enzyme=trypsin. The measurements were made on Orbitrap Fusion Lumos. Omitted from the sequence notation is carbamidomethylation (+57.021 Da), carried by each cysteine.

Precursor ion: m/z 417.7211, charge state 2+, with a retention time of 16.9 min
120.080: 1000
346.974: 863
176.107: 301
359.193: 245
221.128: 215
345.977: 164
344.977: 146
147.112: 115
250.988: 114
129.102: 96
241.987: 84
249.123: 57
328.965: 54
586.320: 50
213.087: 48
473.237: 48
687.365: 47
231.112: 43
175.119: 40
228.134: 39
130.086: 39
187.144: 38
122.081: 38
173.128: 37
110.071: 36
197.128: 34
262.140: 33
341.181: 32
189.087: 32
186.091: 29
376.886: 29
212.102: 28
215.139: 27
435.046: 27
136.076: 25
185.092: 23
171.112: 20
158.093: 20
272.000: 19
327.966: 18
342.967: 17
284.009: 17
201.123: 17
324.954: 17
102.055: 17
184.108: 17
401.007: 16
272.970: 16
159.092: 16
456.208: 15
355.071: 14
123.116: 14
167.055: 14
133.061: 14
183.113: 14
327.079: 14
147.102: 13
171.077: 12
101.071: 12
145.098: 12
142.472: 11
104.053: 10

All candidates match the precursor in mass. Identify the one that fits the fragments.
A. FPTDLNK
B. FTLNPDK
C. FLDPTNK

Answer: B, FTLNPDK. b and y ions with a match: 2 for A, 7 for B and 3 for C.

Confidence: near certain, 99%
Peak annotations:
147.11	y1
262.14	y2
359.19	y3
473.24	y4
586.32	y5
687.37	y6
249.12	b2
129.10	y1-H2O
130.09	y1-NH3
341.18	y3-H2O
456.21	y4-NH3
231.11	b2-H2O
221.13	a2
184.11	int. NP-CO
185.09	int. PD-CO
187.14	int. TL-CO
197.13	int. TL-H2O
212.10	int. NP
213.09	int. PD
215.14	int. TL
228.13	int. LN
120.08	immonium F